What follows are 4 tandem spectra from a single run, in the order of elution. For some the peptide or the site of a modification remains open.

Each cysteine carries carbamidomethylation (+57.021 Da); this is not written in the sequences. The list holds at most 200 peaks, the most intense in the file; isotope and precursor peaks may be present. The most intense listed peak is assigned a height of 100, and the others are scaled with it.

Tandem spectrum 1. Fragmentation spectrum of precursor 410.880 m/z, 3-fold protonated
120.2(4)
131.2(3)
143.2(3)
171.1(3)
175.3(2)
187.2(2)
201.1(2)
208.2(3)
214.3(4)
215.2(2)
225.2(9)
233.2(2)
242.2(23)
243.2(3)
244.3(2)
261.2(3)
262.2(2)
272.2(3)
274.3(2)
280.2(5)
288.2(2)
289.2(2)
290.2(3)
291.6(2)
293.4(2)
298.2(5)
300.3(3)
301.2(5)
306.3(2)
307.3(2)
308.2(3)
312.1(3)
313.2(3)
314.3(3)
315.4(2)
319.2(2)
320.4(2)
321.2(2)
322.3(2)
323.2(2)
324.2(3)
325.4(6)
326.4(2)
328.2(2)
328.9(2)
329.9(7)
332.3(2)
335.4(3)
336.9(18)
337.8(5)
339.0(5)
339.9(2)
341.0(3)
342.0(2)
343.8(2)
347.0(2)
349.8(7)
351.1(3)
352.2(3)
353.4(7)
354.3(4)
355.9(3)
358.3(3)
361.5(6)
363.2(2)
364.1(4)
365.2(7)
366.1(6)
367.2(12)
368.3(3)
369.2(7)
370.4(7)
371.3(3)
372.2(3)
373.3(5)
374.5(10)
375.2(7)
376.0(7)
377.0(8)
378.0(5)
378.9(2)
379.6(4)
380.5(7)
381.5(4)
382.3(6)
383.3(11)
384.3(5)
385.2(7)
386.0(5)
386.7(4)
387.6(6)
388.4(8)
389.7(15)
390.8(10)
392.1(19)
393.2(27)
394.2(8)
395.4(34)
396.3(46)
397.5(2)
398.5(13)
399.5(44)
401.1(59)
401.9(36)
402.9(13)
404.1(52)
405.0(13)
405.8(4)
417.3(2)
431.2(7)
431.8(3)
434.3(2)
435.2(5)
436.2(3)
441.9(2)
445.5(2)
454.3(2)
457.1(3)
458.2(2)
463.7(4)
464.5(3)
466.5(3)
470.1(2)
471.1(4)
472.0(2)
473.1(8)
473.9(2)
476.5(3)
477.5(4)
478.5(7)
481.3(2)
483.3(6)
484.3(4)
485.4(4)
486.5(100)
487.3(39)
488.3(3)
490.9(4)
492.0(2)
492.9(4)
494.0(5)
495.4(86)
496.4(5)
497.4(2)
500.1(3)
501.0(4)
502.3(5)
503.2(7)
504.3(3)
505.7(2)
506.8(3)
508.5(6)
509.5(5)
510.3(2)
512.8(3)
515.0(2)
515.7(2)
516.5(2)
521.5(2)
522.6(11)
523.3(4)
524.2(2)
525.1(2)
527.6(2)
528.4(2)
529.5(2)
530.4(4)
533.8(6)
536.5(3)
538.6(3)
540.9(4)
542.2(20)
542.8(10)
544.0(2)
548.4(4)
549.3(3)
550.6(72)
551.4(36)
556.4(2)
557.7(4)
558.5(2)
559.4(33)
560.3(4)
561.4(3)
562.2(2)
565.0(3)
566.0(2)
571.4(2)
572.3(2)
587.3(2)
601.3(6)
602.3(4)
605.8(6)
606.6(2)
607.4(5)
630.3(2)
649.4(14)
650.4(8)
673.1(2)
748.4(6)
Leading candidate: KIIM(ox)GLDKMK with a calcium ion in place of two protons (+37.947 Da); the site is not settled
ID confidence: 0.90
Measured neutral mass: 1229.618 Da
Interpreted peaks:
mz,ion
225.2,b2-NH3 or y5 3+
242.2,b2
336.9,y5 2+ or b6 2+
495.4,y8 2+
542.8,b9 2+ or y9-H2O 2+
559.4,y4 or b5

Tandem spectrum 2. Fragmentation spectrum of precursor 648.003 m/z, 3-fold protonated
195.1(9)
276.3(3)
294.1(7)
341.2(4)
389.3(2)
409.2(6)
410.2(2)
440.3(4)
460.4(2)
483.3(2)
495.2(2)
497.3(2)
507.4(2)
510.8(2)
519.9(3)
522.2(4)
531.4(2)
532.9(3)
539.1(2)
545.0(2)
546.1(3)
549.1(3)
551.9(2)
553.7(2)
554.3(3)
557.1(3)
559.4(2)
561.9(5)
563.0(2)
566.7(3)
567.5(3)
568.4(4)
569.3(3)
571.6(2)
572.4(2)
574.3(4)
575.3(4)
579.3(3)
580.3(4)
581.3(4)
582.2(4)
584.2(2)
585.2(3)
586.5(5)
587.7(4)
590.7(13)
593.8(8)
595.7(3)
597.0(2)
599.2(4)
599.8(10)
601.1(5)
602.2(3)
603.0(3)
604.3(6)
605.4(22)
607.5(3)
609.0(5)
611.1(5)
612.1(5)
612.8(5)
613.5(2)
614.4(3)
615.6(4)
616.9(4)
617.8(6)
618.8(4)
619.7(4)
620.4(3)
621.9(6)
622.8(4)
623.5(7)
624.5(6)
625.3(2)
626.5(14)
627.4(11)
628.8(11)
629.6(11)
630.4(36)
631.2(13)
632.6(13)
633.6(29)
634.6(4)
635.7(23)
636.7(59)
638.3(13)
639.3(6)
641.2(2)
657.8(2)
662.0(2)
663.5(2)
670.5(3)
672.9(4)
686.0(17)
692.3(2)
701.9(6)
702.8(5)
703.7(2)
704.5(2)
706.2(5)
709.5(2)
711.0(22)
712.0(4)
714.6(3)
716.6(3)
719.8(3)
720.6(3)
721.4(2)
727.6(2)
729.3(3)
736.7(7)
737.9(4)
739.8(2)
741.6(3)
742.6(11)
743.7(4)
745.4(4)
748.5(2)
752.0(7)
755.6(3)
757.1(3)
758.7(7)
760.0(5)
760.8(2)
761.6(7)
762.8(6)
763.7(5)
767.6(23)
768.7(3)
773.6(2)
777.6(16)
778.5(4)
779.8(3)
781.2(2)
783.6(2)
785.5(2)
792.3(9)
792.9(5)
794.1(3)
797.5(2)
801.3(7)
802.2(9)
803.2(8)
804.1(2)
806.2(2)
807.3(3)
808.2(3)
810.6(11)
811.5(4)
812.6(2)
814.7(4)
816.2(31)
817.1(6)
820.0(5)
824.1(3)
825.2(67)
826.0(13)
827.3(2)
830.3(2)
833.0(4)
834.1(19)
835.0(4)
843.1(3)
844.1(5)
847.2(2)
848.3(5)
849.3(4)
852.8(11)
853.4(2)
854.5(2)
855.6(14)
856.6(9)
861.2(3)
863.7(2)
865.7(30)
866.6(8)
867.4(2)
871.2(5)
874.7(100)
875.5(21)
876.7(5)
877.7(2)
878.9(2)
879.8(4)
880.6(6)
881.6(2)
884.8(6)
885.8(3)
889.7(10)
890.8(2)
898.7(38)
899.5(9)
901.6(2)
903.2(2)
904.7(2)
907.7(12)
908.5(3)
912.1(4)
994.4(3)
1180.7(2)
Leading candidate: unidentified
Measured neutral mass: 1940.987 Da

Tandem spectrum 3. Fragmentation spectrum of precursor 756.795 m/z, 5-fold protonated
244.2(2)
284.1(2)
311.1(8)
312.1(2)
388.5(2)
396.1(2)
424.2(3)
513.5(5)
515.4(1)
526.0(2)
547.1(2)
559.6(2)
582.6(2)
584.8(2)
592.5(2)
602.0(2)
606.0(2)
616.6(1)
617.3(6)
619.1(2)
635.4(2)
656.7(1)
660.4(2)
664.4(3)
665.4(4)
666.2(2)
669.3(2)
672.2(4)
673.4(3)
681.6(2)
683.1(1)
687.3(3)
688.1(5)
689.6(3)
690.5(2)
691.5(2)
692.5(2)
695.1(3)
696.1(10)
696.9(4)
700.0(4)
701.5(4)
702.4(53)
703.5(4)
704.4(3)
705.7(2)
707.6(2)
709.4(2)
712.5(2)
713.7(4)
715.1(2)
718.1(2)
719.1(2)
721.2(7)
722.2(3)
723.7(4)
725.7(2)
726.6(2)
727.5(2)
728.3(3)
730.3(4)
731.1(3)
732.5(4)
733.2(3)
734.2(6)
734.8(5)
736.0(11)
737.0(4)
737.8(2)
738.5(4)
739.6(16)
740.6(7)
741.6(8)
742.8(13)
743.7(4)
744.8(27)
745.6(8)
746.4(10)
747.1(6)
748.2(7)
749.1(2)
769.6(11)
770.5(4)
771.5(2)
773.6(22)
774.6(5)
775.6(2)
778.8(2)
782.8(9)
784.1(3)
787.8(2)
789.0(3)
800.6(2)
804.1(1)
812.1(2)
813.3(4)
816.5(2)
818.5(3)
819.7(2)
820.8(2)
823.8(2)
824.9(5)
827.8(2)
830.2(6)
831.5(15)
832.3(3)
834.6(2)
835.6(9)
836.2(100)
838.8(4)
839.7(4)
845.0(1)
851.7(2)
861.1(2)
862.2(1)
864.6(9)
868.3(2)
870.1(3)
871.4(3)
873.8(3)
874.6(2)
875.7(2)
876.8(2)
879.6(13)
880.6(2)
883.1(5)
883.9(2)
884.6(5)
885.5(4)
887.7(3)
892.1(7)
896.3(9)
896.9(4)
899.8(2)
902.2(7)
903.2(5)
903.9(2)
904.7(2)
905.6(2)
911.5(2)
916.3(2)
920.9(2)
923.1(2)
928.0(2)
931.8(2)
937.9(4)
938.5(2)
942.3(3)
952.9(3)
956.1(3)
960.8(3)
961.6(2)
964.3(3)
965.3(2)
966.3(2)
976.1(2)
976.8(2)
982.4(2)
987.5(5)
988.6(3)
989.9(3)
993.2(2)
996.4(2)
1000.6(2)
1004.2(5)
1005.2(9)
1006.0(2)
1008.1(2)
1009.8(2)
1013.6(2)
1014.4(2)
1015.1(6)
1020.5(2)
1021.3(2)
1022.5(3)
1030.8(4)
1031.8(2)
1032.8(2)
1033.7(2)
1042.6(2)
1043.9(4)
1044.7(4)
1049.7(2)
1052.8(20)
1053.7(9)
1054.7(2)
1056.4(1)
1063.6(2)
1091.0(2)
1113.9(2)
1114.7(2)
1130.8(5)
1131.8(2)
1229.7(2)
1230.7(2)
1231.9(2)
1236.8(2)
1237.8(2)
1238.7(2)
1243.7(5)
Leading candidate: no reliable match
Measured neutral mass: 3778.939 Da

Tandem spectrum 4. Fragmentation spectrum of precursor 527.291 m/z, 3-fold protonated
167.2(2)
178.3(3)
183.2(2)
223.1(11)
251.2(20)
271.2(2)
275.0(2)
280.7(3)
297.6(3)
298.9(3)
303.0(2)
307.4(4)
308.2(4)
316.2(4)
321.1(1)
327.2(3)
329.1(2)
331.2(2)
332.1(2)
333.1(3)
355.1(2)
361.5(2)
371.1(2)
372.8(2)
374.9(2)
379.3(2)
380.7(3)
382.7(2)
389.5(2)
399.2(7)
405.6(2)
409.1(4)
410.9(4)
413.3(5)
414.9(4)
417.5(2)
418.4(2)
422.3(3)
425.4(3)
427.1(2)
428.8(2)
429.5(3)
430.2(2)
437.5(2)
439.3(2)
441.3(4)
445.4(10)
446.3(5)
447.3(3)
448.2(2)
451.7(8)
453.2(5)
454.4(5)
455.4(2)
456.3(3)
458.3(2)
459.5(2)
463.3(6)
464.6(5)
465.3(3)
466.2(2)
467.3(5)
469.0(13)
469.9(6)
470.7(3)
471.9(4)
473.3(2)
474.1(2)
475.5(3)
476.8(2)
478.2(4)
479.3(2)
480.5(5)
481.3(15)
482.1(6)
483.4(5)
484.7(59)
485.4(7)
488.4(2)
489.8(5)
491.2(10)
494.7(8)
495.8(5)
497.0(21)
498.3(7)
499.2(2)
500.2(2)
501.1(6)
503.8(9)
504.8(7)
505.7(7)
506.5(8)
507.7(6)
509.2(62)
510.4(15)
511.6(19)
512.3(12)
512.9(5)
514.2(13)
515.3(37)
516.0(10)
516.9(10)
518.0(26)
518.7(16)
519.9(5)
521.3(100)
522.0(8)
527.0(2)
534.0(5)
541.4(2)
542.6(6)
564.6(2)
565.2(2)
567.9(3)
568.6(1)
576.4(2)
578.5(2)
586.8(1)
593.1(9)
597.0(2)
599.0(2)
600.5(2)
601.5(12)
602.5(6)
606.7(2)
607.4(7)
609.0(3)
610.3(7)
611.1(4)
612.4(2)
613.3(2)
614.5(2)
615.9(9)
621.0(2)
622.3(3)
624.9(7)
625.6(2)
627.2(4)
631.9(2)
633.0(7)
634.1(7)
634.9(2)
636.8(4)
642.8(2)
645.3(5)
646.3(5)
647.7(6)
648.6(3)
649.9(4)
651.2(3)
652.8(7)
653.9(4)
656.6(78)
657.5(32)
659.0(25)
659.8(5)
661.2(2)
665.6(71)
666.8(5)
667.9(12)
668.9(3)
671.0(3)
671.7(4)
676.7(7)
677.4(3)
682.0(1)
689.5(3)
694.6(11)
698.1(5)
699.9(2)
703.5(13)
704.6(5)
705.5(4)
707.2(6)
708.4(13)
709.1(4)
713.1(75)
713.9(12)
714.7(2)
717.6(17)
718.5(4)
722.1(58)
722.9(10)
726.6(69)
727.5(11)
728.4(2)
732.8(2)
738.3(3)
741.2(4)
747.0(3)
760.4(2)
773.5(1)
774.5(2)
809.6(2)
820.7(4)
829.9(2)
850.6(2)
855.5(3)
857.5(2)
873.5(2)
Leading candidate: HLVFPLLEFLSVK + a calcium ion in place of two protons (+37.947 Da) (site open)
ID confidence: 0.85
Measured neutral mass: 1578.851 Da
Interpreted peaks:
mz,ion
223.1,a2
251.2,b2
521.3,precursor-H2O 3+
615.9,y10 2+
659.0,b11-H2O 2+
665.6,y11 2+
667.9,b11 2+
708.4,b12-H2O 2+
717.6,b12 2+
722.1,y12 2+

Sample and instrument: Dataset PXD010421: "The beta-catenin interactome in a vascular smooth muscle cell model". The sample was taken from Rattus norvegicus. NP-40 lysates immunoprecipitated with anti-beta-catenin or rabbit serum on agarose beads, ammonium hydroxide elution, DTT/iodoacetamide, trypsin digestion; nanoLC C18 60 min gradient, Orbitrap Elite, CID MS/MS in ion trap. Sample details: strain: A10 (ATCC CRL-1476); material: aortic vascular smooth muscle cells; medium: high glucose DMEM with 10% fetal bovine serum; treatment: rabbit serum control pull-down; extract: immunoprecipitate eluate. The digesting enzyme was trypsin. The peptide ions were fragmented by CID; the mass spectrometer was LTQ Orbitrap Elite. The fragment scans are low resolution (about ±0.5 m/z).